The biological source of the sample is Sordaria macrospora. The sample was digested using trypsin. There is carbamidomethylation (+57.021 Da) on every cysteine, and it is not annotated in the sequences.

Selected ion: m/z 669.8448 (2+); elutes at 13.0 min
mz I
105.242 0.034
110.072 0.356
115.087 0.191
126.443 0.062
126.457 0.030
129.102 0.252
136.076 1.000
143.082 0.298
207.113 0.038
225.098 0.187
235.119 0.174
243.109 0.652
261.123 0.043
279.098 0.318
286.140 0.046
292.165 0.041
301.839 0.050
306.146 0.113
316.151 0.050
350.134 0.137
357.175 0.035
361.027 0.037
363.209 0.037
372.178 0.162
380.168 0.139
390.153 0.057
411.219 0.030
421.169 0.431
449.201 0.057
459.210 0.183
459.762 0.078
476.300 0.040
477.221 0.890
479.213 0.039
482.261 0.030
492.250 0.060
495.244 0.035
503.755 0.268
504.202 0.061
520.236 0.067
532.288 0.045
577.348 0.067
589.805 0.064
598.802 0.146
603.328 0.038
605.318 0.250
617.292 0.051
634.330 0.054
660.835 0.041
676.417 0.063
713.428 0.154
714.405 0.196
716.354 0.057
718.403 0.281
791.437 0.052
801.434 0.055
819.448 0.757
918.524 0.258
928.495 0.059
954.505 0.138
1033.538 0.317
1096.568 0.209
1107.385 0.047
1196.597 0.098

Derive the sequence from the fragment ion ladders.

The 2+ precursor at m/z 669.8448 corresponds to a neutral mass of 1337.675 Da.

y ladder from the C-terminus, baseline water + proton = 19.018:
y2 243.109: +224.091 = possibly H + S (order not shown)
y3 380.168: +137.059 = H
y4 477.221: +97.053 = P
y5 605.318: +128.097 = K
y6 718.403: +113.085 = L/I
y7 819.448: +101.045 = T
y8 918.524: +99.076 = V
y9 1033.538: +115.014 = D
y10 1196.597: +163.059 = Y
Subtract the last y ion from the whole peptide (MH+): 142.09 = perhaps A + A

Series: b; read from: N-terminus; start: a proton (1.007):
b2 143.082: +142.075 = perhaps A + A
b3 306.146: +163.064 = Y
b4 421.169: +115.023 = D
b5 520.236: +99.067 = V
b ion 1096.568: +576.332 = a gap (residues unknown)
Spacing between the final b ion and MH+ minus water: 224.10 = possibly H + S (order not shown)

Sequence with mass gaps: <gap 142.075>YDVTLKPH<gap 224.091>. L is written for L/I.

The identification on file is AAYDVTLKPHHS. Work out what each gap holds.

AA accounts for the 142.075 gap (calc. 142.074).
HS accounts for the 224.091 gap (calc. 224.091).
Peptide mass: 1337.673 Da (calculated).

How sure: secure, 99%
Fragment matches: imm. H (110.072); a2 (115.087); imm. Y (136.076); b2 (143.082); y2-H2O (225.098); internal PH (235.119); y2 (243.109); internal YD (279.098); b3 (306.146); internal DVT (316.151); internal AYD (350.134); internal PHH (372.178); y3 (380.168); b4 (421.169); internal AYDV (449.201); y4-H2O (459.210); y8++ (459.762); internal LKPH (476.300); y4 (477.221); internal YDVT (479.213); b5 (520.236); y10-H2O++ (589.805); y10++ (598.802); y5 (605.318); y11++ (634.330); prec-H2O++ (660.835); b7-H2O (716.354); y6 (718.403); y7-H2O (801.434); y7 (819.448); y8 (918.524); y9 (1033.538); b10 (1096.568); y10 (1196.597)